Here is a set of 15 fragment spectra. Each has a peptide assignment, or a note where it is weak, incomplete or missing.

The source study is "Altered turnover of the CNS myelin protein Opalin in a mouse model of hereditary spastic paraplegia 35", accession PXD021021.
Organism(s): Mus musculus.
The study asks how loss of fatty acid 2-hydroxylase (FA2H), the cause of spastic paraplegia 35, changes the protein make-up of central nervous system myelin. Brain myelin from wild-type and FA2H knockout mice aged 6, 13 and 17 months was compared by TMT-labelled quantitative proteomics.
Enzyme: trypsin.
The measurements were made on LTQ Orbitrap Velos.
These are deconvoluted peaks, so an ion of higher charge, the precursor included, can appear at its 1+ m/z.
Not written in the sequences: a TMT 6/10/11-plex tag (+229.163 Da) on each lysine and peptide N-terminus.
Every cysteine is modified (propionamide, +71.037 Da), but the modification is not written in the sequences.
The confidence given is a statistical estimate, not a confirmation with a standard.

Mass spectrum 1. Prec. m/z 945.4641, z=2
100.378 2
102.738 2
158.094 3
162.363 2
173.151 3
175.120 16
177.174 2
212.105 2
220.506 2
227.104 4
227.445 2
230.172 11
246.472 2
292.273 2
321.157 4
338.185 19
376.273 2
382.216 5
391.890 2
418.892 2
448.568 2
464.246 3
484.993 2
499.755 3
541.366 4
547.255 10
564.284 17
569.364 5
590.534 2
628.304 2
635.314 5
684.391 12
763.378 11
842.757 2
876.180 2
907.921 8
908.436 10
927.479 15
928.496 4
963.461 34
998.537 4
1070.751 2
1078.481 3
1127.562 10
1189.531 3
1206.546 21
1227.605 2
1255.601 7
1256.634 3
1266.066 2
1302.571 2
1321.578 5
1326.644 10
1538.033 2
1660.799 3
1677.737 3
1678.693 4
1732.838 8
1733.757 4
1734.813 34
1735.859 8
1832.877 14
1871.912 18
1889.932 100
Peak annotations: no assignments
Proposed sequence: unassigned

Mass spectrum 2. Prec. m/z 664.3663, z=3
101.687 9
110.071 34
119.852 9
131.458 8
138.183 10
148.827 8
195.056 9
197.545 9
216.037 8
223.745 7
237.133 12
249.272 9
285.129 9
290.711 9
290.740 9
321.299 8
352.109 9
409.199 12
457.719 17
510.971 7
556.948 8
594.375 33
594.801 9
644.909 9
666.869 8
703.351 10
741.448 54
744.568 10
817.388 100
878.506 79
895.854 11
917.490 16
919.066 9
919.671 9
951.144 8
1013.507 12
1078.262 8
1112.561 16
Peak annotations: no assignments
Proposed sequence: unidentified

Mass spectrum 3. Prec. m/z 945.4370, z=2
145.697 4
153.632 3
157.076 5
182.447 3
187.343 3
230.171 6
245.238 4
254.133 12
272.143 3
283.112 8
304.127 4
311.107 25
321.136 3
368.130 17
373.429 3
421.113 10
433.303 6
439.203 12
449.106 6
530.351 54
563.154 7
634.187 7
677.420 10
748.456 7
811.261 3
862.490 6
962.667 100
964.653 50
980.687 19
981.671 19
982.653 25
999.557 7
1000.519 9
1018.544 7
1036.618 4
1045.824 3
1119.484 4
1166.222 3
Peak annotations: no assignments
Proposed sequence: no reliable match

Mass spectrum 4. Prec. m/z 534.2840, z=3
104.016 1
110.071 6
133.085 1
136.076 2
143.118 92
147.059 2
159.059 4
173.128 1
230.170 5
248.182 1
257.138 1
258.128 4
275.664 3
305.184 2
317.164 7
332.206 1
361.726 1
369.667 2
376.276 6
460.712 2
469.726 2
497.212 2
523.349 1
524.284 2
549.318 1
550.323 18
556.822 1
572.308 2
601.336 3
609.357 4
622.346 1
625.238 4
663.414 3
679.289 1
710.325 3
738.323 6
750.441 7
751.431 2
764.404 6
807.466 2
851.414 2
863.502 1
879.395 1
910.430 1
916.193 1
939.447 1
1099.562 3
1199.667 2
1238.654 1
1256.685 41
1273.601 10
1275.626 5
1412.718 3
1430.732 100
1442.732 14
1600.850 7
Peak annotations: no assignments
Proposed sequence: not identified

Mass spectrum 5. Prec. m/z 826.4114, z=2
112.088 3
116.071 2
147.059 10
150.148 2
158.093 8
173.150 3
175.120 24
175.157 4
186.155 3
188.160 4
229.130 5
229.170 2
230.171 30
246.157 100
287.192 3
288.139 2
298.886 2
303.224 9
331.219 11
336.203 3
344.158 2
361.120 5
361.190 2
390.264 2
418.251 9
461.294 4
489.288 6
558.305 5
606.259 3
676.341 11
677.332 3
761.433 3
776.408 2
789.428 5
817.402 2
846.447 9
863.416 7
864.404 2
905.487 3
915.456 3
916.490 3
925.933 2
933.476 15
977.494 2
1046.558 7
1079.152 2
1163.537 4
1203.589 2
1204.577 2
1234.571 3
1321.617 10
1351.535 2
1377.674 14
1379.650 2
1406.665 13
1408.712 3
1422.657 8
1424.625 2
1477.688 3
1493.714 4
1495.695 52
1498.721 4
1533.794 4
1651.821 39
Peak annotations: no assignments
Proposed sequence: not identified

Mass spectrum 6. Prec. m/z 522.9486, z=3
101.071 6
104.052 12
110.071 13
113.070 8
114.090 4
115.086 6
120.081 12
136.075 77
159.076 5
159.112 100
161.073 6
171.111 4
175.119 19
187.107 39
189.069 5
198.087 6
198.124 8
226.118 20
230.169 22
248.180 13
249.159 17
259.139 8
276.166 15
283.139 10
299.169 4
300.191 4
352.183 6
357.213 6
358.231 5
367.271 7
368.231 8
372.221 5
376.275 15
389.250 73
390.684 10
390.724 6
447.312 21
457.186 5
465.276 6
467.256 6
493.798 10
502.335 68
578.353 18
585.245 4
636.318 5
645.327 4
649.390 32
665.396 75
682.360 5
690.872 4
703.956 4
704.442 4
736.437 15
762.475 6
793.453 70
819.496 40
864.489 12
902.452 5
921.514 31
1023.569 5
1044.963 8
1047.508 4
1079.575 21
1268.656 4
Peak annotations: no assignments
Proposed sequence: no peptide assigned

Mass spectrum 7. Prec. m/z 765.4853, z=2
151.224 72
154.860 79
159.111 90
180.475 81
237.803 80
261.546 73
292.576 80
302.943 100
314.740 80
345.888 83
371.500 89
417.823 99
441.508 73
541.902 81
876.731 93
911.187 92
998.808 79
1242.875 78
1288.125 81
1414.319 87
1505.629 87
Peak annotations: no assignments
Proposed sequence: unidentified

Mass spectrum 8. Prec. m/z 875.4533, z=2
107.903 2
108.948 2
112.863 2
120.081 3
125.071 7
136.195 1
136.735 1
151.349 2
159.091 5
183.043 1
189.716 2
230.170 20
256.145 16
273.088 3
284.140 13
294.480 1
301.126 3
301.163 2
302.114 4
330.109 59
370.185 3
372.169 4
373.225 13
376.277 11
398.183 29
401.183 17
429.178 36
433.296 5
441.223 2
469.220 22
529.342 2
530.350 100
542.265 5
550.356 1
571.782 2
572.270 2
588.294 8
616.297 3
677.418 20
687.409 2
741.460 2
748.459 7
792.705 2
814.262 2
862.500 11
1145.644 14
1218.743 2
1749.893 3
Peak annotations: no assignments
Proposed sequence: no confident match

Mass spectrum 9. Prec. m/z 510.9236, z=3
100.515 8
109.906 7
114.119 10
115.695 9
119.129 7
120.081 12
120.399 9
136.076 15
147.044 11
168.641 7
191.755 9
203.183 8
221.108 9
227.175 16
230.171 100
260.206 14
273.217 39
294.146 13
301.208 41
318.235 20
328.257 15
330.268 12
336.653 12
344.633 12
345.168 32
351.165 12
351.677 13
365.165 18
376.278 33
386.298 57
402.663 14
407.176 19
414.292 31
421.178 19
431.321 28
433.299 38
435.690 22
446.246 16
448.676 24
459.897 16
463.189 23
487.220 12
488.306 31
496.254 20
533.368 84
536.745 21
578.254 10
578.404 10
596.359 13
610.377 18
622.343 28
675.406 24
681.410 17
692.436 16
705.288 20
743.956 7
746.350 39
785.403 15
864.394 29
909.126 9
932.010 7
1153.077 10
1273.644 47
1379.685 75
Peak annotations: no assignments
Proposed sequence: unassigned

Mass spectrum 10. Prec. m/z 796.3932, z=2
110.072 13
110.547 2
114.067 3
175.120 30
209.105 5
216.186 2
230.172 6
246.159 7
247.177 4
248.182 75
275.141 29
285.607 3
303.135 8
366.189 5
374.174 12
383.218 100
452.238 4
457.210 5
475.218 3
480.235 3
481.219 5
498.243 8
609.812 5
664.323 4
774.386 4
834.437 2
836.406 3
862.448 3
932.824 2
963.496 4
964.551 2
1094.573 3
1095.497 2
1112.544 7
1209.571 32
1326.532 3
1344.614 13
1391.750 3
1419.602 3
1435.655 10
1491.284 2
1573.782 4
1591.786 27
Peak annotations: no assignments
Proposed sequence: unknown

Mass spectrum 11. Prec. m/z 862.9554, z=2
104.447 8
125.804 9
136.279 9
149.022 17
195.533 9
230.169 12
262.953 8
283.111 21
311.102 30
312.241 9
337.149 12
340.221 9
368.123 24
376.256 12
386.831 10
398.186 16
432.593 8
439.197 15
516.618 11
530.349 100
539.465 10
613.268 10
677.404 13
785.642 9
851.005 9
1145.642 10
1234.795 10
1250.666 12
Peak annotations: no assignments
Proposed sequence: unassigned

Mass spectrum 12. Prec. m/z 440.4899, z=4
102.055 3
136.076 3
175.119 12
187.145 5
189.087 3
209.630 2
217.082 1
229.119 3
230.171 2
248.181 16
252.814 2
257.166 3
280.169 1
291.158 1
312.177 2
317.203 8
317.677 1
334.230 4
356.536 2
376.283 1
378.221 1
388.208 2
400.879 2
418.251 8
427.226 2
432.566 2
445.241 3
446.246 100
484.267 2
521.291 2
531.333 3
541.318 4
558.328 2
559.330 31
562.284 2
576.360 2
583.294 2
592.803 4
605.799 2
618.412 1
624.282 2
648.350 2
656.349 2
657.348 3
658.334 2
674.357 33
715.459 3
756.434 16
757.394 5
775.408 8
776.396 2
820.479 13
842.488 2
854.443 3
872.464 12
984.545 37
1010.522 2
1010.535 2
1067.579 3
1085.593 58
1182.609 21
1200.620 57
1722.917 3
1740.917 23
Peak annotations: 175.12: y1 +R | 418.25: y3 +SR | 209.63: y3^2 | 1200.62: y10 | 400.88: y10^3 | 446.25: b2 +DT | 559.33: b3 +I | 1182.61: y10-H2O | 648.35: y11-H2O^2 | 541.32: b3-H2O | 1010.52: b7-H2O | 317.20: a1 | 531.33: a3 | 189.09: int. ES-CO | 217.08: int. ES | 583.29: int. PCPTI | 102.06: immonium E | 230.17: cleaved tag
Proposed sequence: DTIPCPTIAESRR, 25% / something unlisted, 75%

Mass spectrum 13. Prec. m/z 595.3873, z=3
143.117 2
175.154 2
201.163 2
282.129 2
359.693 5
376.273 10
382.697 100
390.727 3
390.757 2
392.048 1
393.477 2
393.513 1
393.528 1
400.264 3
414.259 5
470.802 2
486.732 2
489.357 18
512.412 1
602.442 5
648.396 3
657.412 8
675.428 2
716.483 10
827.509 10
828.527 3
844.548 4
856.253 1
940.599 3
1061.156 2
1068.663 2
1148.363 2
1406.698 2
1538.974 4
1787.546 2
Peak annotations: no assignments
Proposed sequence: no confident match

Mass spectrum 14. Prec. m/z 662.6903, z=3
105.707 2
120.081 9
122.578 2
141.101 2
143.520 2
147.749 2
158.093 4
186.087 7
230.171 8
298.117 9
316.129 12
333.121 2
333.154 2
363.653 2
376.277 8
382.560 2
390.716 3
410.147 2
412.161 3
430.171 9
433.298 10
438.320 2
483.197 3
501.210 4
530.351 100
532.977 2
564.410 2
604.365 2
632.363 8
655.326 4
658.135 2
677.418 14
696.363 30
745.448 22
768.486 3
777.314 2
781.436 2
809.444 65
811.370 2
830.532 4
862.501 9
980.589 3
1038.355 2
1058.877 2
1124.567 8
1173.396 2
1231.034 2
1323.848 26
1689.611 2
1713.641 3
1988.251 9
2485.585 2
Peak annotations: no assignments
Proposed sequence: unknown

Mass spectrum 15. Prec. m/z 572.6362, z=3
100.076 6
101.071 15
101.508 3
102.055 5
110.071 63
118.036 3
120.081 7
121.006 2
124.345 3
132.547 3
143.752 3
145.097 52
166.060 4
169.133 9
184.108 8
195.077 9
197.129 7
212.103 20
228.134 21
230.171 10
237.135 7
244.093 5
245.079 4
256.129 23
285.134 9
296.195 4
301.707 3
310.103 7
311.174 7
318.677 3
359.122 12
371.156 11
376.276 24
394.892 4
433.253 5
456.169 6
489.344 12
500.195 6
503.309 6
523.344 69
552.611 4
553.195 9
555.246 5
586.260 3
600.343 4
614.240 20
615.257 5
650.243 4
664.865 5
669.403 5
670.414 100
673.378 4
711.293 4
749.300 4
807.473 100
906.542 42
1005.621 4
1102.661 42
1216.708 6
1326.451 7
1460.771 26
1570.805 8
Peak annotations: no assignments
Proposed sequence: none found